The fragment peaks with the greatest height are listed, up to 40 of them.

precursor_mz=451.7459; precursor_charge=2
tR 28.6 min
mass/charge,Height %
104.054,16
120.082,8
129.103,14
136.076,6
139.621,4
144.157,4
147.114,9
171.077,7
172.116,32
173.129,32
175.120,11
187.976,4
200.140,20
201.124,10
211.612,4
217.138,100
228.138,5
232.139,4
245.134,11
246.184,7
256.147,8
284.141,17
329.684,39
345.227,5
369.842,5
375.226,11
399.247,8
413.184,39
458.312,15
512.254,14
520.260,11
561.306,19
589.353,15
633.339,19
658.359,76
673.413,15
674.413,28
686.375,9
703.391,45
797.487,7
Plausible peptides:
* MIPWEVK (99%)
Modified residues: none | Elemental formula: C43H67N9O10S | Mass error: +4.5 ppm | Intensity explained: 53% | Bond coverage: 5 of 6 | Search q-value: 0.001 | Protein match: DUF2442 domain-containing protein (C3Y92_05815, A0A4P6HIX0) | Location: 1-7 | Observed mass: 901.477 Da | Order taken from the database: M1-I2
Peak assignments: 104.05 imm M; 129.10 y1-H2O; 147.11 y1; 217.14 a2; 245.13 b2; 246.18 y2; 256.15 internal-PW-CO; 284.14 internal-PW; 329.68 y5++; 375.23 y3; 413.18 internal-PWE; 512.25 internal-PWEV; 561.31 y4; 658.36 y5

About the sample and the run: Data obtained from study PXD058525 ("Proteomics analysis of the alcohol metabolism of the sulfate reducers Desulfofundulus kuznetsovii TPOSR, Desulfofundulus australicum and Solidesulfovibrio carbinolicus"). The sample: material: cells; genotype: wild type; treatment: electron donor: methanol; dose: 20 mM; medium: sulfate basal medium with cobalt and vitamin B12; time: mid-exponential phase. Digestion: trypsin. Spectra were acquired by HCD fragmentation; the instrument was Orbitrap Exploris 480.